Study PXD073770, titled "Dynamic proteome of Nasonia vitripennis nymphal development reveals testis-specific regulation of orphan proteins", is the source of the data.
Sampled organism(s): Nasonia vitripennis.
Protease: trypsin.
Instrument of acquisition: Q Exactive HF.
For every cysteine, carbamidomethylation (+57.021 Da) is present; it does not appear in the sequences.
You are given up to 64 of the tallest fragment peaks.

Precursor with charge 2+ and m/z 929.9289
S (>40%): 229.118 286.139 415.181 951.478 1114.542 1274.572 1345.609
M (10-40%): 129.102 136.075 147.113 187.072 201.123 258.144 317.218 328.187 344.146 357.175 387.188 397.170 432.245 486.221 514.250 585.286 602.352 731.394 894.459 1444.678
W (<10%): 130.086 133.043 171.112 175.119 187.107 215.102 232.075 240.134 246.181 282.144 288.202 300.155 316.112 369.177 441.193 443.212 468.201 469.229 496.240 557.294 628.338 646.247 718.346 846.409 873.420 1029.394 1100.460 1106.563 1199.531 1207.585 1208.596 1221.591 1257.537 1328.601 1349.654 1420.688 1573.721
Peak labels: y1 +K = 147.11, y2 +V = 246.18, y3 +A = 317.22, y4 +D = 432.25, y6 +GI = 602.35, y7 +E = 731.39, y8 +Y = 894.46, y9 +G = 951.48, y10 +Y = 1114.54, y11 +C = 1274.57, y12 +A = 1345.61, y13 +V = 1444.68, y14 +E = 1573.72, b2 +AD = 187.07, b3 +V = 286.14, b4 +E = 415.18, b5 +V = 514.25, b6 +A = 585.29, y1-H2O = 129.10, y1-NH3 = 130.09, y11-NH3 = 1257.54, b4-H2O = 397.17, b5-H2O = 496.24, a3 = 258.14, a4 = 387.19, a6 = 557.29, internal VA = 171.11, internal DV-CO = 187.11, internal VE-CO = 201.12, internal DV = 215.10, internal VE = 229.12, internal AC = 232.08, internal EVA-H2O = 282.14, internal EVA = 300.16, internal VEV = 328.19, internal DVE = 344.15, internal GIDA = 357.18, internal DVEV = 443.21, imm(C(cam)) = 133.04, imm(Y) = 136.08
Proposed peptide: ADVEVACYGYEGIDAVK (firm, 99%)
Mods: only the fixed ones
Explained intensity: 85%
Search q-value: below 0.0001
Protein: Eukaryotic translation initiation factor 2 subunit 1 (100119627, A0A7M7G423)
Position in protein: 192-208
Organism: Nasonia vitripennis
Measured neutral mass: 1857.843 Da
Order not fixed by the main ion series: A1-D2, G12-I13